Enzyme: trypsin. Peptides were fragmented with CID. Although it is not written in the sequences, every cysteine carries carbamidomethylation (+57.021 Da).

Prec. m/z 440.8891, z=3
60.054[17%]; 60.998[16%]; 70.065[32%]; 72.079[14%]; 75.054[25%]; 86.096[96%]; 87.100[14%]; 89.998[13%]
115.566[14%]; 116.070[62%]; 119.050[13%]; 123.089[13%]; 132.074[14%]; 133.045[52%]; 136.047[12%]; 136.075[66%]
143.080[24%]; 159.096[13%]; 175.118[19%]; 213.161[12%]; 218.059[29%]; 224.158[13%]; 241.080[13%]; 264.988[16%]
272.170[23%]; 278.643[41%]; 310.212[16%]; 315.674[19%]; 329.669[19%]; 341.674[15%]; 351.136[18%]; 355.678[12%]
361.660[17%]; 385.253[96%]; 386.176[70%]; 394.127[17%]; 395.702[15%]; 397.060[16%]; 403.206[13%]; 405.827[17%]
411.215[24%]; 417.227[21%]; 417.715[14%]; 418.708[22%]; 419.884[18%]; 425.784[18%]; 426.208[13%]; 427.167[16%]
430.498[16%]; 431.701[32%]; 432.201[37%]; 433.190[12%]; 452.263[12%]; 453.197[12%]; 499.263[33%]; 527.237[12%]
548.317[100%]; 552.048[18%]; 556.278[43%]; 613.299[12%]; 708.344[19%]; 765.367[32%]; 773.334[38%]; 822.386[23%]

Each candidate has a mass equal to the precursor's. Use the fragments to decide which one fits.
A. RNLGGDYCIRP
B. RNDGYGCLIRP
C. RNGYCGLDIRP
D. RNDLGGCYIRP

(D)

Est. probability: 0.99
Interpreted peaks: y4+ = 548.317 | y3+ = 385.253 | Imm-L/I = 86.096 | b3+ = 386.176 | Imm-Y = 136.075 | y1+ = 116.070 | b5+ = 556.278 | b5++ = 278.643 | b7+ = 773.334 | b4+ = 499.263 | y6+ = 765.367 | Imm-P = 70.065 | int GC = 218.059 | y2+ = 272.170 | y7+ = 822.386 | y5+ = 708.344 | Imm-L/I isotope = 87.100 | b6+ = 613.299